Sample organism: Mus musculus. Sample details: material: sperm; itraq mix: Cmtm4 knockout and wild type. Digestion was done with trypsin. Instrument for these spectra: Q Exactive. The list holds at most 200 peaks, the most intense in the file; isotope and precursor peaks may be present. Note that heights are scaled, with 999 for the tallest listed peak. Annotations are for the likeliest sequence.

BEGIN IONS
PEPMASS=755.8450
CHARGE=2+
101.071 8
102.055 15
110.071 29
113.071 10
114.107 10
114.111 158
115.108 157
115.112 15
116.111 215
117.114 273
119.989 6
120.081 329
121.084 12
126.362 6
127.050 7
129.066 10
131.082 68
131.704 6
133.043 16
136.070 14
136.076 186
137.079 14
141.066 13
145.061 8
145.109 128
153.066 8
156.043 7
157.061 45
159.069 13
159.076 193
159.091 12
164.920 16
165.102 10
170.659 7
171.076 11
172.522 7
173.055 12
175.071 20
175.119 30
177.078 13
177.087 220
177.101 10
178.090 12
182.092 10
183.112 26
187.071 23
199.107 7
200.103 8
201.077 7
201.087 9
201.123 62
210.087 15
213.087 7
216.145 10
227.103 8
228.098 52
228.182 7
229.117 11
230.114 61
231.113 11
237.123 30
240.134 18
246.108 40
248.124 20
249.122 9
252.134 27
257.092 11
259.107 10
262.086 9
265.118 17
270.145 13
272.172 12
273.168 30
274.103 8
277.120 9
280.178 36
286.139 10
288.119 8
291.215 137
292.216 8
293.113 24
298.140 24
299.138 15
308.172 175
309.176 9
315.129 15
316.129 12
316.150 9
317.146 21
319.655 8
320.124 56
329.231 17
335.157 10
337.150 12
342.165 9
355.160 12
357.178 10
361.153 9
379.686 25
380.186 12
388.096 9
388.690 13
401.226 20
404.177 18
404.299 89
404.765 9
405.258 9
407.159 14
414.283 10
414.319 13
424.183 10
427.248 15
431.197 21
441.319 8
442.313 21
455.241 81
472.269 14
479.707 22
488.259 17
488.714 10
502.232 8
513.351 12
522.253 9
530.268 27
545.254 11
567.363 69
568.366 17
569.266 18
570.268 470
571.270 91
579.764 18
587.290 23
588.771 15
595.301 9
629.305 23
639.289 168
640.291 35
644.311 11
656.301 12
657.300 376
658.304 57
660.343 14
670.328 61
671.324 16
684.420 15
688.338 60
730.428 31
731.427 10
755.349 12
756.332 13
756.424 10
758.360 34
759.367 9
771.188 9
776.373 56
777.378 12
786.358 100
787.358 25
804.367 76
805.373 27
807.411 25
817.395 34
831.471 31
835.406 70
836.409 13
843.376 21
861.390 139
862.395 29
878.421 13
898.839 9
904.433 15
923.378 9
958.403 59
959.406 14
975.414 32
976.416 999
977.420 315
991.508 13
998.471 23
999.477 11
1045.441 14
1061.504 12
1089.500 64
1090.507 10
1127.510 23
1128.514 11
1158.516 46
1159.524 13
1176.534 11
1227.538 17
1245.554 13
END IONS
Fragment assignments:
mz,ion
177.087,y2 +SA
248.124,y3 +A
335.157,y4 +S
308.172,b1 +[iTRAQ4plex]-Y
455.241,b2 +F
570.268,b3 +D
657.300,b4 +S
804.367,b5 +F
861.390,b6 +G
976.416,b7 +D
1089.500,b8 +L
1176.534,b9 +S
159.076,y2-H2O
230.114,y3-H2O
317.146,y4-H2O
404.177,y5-H2O
639.289,b4-H2O
786.358,b5-H2O
843.376,b6-H2O
958.403,b7-H2O
1158.516,b9-H2O
1245.554,b10-H2O
280.178,a1
427.248,a2
629.305,a4
776.373,a5
1061.504,a8
145.061,int(GD-CO)
157.061,int(SS-H2O)
173.055,int(GD)
175.071,int(SS)
183.112,int(LS-H2O)
201.123,int(LS)
228.098,int(SSA-H2O)
229.117,int(DL)
246.108,int(SSA)
286.139,int(GDL)
298.140,int(DLS-H2O)
316.150,int(DLS)
320.124,int(FGD)
407.159,int(DSFG)
120.081,imm(F)
136.076,imm(Y)
145.109,cleaved tag
114.107,tag reporter
114.111,tag reporter
115.108,tag reporter
115.112,tag reporter
116.111,tag reporter
117.114,tag reporter
121.084,imm(F) iso1
137.079,imm(Y) iso1
178.090,y2 iso1
309.176,b1 iso1
571.270,b3 iso1
640.291,b4-H2O iso1
658.304,b4 iso1
777.378,a5 iso1
787.358,b5-H2O iso1
805.373,b5 iso1
862.395,b6 iso1
959.406,b7-H2O iso1
977.420,b7 iso1
1090.507,b8 iso1
1159.524,b9-H2O iso1
Leading candidate: [iTRAQ4plex]-YFDSFGDLSSASA (99%)
Modified residues: an iTRAQ 4-plex tag on the N-terminus | Elemental formula: C65[13C]3H95N14[15N]O24 | Theoretical neutral mass: 1509.6745 Da | Matched intensity: 73% | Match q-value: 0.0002 | Cleavage: one end was not made by the enzyme | Residues the ladder does not order: S12-A13